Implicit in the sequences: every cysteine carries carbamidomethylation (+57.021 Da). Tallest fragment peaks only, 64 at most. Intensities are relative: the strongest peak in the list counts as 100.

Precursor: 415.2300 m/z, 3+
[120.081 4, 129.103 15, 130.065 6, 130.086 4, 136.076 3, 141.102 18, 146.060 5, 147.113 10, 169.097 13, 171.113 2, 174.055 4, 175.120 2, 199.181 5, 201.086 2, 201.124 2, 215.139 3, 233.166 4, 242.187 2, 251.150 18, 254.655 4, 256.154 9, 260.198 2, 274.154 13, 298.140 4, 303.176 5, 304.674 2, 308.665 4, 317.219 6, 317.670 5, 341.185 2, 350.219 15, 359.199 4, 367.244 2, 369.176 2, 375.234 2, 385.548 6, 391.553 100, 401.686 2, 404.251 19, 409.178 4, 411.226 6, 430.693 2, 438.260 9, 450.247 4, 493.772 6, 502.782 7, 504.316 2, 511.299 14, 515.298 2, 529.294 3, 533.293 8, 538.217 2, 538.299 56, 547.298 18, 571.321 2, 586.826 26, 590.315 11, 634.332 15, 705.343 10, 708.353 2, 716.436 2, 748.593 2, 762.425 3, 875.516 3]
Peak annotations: 175.12 y(1), 303.18 y(2), 450.25 y(3), 547.30 y(4), 274.15 y(4)^2, 634.33 y(5), 317.67 y(5)^2, 762.43 y(6), 875.52 y(7), 438.26 y(7)^2, 502.78 y(8)^2, 538.30 y(9)^2, 359.20 y(9)^3, 586.83 y(10)^2, 391.55 y(10)^3, 169.10 b(2), 369.18 b(4), 308.67 y(5)-H2O^2, 493.77 y(8)-H2O^2, 529.29 y(9)-H2O^2, 141.10 a(2), 341.19 a(4), 298.14 int PAE, 411.23 int PAEL, 120.08 imm(F)
First choice: APAELKSPFQR
Assignment confidence: 99%
Mods: none
Elemental formula: C56H90N16O16
Calculated monoisotopic mass: 1242.6721 Da
Protein: Conserved oligomeric Golgi complex subunit 5 (COG5, Q9UP83)
Location: 787-797
Organism: Homo sapiens
Observed mass: 1242.668 Da
Stretches of unproven order: none

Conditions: Species: Homo sapiens. The digesting enzyme was trypsin. Fragmentation type: HCD.